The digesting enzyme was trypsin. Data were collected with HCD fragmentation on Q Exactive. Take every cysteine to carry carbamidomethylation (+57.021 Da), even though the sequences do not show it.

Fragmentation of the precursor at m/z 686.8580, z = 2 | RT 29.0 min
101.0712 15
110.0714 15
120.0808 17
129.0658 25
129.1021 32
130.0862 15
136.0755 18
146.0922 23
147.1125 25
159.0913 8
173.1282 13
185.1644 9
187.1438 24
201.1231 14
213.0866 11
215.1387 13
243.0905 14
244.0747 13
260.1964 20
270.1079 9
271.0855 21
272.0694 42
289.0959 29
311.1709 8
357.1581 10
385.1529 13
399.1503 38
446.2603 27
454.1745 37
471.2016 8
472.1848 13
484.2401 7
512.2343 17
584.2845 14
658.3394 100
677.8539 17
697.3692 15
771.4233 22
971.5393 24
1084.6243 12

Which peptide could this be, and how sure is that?
* QCISLIPDGEIK (secure)

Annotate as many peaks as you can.
658.3394 is y6 | 272.0694 is b2-NH3 | 399.1503 is int. PDGE | 129.1021 is y1-H2O | 289.0959 is b2 | 446.2603 is y4 | 147.1125 is y1 | 971.5393 is y9 | 771.4233 is y7 | 271.0855 is b2-H2O | 260.1964 is y2 | 677.8539 is precursor-H2O 2+ | 512.2343 is int. PDGEI | 130.0862 is y1-NH3 | 101.0712 is a1 | 697.3692 is b6-H2O | 201.1231 is int. IS | 584.2845 is b5-H2O | 385.1529 is b3-NH3 | 173.1282 is int. IS-CO | 472.1848 is b4-NH3 | 1084.6243 is y10 | 213.0866 is int. PD | 270.1079 is int. PDG | 471.2016 is b4-H2O

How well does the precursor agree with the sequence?
A theoretical m/z of 686.8607 puts the error at -3.9 ppm.

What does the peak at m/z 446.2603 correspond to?
m/z 446.2603 is identified as y4, representing the last 4 residues (GEIK), charge 1+.

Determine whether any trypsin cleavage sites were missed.
Missed sites: 0.